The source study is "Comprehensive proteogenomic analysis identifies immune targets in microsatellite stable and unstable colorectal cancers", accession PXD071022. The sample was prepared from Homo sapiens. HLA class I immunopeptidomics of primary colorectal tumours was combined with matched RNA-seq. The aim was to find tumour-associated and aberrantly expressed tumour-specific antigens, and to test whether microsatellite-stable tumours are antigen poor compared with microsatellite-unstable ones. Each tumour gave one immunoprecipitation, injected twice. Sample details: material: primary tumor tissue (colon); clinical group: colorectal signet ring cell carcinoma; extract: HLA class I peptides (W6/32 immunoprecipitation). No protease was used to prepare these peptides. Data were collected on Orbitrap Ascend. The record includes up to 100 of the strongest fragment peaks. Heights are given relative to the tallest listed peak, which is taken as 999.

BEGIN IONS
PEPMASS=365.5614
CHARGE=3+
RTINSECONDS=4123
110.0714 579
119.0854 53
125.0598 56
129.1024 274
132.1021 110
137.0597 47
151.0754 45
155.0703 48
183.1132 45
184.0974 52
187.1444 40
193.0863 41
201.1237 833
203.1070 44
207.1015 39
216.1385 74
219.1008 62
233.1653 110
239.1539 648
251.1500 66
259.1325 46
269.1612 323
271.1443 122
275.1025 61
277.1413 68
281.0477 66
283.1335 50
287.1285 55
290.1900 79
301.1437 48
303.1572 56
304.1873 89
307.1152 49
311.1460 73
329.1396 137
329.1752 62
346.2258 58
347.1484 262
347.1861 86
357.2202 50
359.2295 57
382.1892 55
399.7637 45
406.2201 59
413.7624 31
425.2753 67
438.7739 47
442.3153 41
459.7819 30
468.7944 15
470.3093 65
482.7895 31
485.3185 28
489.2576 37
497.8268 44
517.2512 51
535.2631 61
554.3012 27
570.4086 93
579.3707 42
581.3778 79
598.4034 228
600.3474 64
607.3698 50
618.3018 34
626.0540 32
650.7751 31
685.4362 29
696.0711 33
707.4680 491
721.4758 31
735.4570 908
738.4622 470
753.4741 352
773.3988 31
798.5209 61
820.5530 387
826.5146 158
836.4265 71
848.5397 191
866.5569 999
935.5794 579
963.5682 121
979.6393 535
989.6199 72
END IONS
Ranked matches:
1. DLKSRIIHL [99%]
Mods: none
Mass error: +1.5 ppm
Matched intensity: 43%
Cleavages seen: 6 of 8
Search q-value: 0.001
Protein's organism: Homo sapiens
Precursor neutral mass: 1093.662 Da
Fragment matches: 110.0714 [H immonium] | 132.1021 [y_1] | 201.1237 [a_2] | 251.1500 [y_2-H2O] | 269.1612 [y_2] | 413.7624 [b_7 2+] | 470.3093 [int(SRII)] | 485.3185 [int(LKSR)] | 600.3474 [b_5] | 738.4622 [y_6] | 798.5209 [a_7] | 826.5146 [b_7] | 848.5397 [y_7-H2O] | 866.5569 [y_7] | 935.5794 [a_8] | 963.5682 [b_8] | 979.6393 [y_8]